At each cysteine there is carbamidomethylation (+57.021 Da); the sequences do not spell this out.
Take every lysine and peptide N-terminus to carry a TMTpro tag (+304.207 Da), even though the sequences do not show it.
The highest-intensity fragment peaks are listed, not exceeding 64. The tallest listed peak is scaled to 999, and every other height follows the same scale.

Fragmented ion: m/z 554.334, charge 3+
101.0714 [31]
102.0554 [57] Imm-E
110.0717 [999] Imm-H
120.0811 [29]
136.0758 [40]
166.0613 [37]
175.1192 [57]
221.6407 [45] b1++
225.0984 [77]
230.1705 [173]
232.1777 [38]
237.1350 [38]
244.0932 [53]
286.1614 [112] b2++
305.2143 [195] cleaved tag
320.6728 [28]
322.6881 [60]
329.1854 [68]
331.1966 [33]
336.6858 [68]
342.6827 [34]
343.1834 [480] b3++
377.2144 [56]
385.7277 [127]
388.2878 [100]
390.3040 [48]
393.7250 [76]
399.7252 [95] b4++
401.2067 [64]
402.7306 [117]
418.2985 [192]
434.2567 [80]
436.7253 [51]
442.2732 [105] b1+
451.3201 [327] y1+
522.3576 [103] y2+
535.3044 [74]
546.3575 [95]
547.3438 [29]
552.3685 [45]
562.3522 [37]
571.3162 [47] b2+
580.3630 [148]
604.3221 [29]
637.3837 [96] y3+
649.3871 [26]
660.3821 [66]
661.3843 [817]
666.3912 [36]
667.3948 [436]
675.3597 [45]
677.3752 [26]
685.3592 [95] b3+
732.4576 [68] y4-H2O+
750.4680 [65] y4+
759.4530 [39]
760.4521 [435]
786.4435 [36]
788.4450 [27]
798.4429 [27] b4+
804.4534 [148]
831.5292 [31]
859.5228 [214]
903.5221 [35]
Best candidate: HENIIIDAK
Certainty: 0.99
Mods: only the fixed ones; Monoisotopic mass: 1659.9805 Da; Backbone bonds with an ion: 8 of 8; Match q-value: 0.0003; Residues the ladder does not order: none
Probably mixed in: LQDVVHSEK (3+, m/z 554.99): 546.3575 [b2+]; 580.3630 [y2+]; 661.3843 [b3+]; 667.3948 [y3+]; 760.4521 [b4+]; 804.4534 [y4+]; 859.5228 [b5+]; 903.5221 [y5+]

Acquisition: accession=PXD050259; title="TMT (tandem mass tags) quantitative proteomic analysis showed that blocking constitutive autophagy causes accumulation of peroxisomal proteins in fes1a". The origin of the sample is Arabidopsis thaliana. Experimental condition: material: seedlings; medium: MS solid medium. The proteins underwent trypsin digestion. The instrument in this experiment was Q Exactive HF; ions were fragmented by HCD.